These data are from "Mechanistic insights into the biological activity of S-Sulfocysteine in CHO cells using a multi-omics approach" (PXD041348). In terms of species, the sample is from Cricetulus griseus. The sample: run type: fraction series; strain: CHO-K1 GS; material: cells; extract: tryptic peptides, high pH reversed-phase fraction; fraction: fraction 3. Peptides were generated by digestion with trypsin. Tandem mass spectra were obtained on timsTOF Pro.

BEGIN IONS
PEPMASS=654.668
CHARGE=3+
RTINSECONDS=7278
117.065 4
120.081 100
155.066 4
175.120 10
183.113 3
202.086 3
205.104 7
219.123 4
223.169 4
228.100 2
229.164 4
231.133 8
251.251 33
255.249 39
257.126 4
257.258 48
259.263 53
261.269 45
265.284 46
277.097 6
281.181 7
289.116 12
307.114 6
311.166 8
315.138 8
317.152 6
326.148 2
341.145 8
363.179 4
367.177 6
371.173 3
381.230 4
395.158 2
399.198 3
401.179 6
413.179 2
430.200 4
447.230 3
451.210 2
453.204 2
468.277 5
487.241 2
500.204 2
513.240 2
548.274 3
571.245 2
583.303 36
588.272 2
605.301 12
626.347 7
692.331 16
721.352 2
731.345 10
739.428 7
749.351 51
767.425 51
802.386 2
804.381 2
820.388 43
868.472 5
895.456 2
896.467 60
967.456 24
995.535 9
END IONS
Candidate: [TMTpro]-YDALEVFAGSGTSGQR (very high, 99%)
PTMs: a TMTpro tag on the N-terminus
Elemental formula: C79[13C]7H133N21[15N]2O29
Backbone bonds with an ion: 12 of 15
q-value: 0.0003
Observed mass: 1960.982 Da
Order taken from the database: A3-L4, S13-Q15
Peaks accounted for: 120.081 [Imm-F], 175.120 [y1], 430.200 [y4-NH3], 447.230 [y4], 468.277 [b1], 548.274 [y5], 583.303 [b2], 588.272 [y6-NH3], 605.301 [y6], 626.347 [a3], 692.331 [y7], 731.345 [y8-H2O], 739.428 [a4], 749.351 [y8], 767.425 [b4], 802.386 [y9-H2O], 820.388 [y9], 868.472 [a5], 896.467 [b5], 967.456 [y10], 995.535 [b6]